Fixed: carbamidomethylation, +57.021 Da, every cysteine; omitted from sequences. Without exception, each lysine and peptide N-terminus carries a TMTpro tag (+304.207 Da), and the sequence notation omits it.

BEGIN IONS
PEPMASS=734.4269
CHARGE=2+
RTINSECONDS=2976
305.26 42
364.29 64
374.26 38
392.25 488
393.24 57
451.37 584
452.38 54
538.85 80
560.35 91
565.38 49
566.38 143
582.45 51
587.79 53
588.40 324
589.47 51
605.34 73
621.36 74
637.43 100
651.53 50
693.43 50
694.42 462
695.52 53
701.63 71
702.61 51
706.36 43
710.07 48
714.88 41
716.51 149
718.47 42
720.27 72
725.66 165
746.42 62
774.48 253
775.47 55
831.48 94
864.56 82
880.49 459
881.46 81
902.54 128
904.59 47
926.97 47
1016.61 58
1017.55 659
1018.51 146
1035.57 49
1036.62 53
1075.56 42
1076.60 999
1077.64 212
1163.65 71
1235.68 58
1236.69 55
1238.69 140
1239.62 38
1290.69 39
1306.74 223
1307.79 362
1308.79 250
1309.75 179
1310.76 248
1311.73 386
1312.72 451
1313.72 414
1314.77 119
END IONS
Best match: SPVWGADK
Confidence: 0.99
Competing matches: none close
Mods: only the fixed ones
Formula: C55[13C]14H108N12[15N]4O18
Mass error: +0.9 ppm
Explained intensity: 56%
Backbone bonds with an ion: 6 of 7
From protein: Core histone macro-H2A.1 (MACROH2A1, O75367)
Location: 275-282
Organism: Homo sapiens
Neutral mass: 1466.839 Da
Termini: one end was not made by the enzyme
Order taken from the database: P2-V3
Ions assigned: y1 = 451.37, y2 = 566.38, y3 = 637.43, y4 = 694.42, y5 = 880.49, y7 = 1076.60, y7++ = 538.85, b1 = 392.25, b3 = 588.40, b4 = 774.48, b5 = 831.48, b6 = 902.54, b7 = 1017.55, a1 = 364.29, a3 = 560.35, precursor-H2O++ = 725.66, b1 13C = 393.24, y1 13C = 452.38, b3 13C = 589.47, y4 13C = 695.52, b4 13C = 775.47, y5 13C = 881.46, b7 13C = 1018.51, y7 13C = 1077.64

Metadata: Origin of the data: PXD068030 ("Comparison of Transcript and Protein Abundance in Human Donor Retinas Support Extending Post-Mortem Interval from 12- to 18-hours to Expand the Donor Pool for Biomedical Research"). The sample was prepared from Homo sapiens. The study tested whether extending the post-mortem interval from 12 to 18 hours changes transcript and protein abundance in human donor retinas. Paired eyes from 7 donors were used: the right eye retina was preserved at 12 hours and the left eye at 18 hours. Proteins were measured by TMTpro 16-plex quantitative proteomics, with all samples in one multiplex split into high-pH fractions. Recorded for this sample: material: retina (macular punch inferior to fovea); mixed in multiplex: post-mortem interval 12 h and 18 h, 7 donors; fraction: high pH fraction 29% acetonitrile. The proteins had been digested by trypsin. Measured on Orbitrap Eclipse (CID). Expect fragment mass errors of up to 0.5 m/z.